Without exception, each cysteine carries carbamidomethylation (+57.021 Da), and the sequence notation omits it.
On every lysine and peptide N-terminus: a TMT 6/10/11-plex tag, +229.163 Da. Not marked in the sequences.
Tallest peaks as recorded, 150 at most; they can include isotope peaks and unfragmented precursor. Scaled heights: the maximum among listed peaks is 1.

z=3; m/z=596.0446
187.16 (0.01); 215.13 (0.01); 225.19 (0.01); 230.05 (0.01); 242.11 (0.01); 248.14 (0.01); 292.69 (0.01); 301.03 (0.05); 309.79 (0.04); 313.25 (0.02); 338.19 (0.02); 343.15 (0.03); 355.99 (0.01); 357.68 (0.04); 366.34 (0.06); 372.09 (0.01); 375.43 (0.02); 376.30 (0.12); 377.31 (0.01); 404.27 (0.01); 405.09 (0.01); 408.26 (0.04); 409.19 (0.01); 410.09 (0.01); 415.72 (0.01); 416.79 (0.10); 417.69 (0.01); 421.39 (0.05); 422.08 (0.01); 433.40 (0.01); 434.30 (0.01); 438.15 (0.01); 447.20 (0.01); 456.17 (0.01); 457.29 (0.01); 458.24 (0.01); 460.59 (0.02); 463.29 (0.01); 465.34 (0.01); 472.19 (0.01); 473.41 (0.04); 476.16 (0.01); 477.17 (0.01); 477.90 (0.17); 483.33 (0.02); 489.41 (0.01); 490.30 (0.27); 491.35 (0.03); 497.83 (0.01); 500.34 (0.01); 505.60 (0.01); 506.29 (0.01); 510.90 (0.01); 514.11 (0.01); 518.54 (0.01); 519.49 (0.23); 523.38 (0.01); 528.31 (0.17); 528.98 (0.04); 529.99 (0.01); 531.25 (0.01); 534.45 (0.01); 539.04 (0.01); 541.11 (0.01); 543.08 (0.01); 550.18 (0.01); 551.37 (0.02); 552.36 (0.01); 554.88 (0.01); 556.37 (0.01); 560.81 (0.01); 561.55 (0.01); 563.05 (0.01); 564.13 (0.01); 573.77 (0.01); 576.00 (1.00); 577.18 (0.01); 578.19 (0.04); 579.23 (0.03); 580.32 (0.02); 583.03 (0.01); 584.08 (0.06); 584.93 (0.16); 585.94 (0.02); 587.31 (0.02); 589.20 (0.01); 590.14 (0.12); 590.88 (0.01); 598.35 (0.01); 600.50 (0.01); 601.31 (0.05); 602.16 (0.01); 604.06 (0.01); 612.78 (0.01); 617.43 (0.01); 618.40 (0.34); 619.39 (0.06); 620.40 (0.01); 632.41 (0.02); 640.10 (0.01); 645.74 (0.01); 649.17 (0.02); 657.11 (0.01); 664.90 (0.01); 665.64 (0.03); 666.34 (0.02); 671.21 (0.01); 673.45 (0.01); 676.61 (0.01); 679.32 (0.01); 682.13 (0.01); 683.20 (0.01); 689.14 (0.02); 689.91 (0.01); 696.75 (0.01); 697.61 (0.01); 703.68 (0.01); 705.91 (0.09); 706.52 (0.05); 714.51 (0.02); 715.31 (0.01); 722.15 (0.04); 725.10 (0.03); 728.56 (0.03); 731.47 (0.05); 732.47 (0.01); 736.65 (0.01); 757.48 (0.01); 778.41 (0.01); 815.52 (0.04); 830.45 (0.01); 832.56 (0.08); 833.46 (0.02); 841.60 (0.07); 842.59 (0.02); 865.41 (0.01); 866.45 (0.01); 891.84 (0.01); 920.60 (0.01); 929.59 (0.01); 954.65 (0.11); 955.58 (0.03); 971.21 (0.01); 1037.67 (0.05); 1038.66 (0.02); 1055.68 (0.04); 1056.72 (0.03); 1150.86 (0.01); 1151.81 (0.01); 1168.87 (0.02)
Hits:
1. LVTANLITIQNK	0.99
PTMs: only the fixed ones | Error: -0.6 ppm | Share of listed intensity explained: 69% | Bond coverage: 8 of 11 | From protein: Arsenite methyltransferase (AS3MT, Q9HBK9) | Species: Homo sapiens | Precursor neutral mass: 1785.112 Da | Residues the ladder does not order: V2-N5
Identified fragments:
ion	m/z
y1	376.30
y2	490.30
y3	618.40
y3 2+	309.79
y4	731.47
y4 2+	366.34
y5	832.56
y5 2+	416.79
b1	343.15
b5	728.56
b6	841.60
b6 2+	421.39
b7	954.65
b7 2+	477.90
b8	1055.68
b8 2+	528.31
b9 2+	584.93
b10 2+	649.17
b11 2+	705.91
y5-NH3	815.52
b8-H2O	1037.67
b8-H2O 2+	519.49
b9-H2O 2+	576.00
precursor-H2O 3+	590.14
y1 M+1	377.31
y2 M+1	491.35
y3 M+1	619.39
y4 M+1	732.47
y5 M+1	833.46
b6 M+1	842.59
b7 M+1	955.58
b8 M+1	1056.72

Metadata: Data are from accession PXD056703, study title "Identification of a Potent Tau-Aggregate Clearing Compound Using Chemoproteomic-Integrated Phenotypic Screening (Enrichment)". Taxon: Homo sapiens. Live SH-SY5Y cells treated with probe (5 µM) ± competitor (25 µM) 30 min; lysis, CuAAC click to biotin-azide, MeOH/CHCl3 precipitation, reduction/alkylation, streptavidin enrichment, on-bead trypsin digestion, TMT labelling, fractionation; Orbitrap Fusion Lumos. Recorded for this sample: strain: SH-SY5Y; material: cell lysate; extract: streptavidin enrichment of probe-labelled proteins. Enzyme used for proteolysis: trypsin. Instrument: Orbitrap Fusion Lumos (fragmentation by CID). Low-resolution MS/MS; allow 0.5 m/z on fragment masses.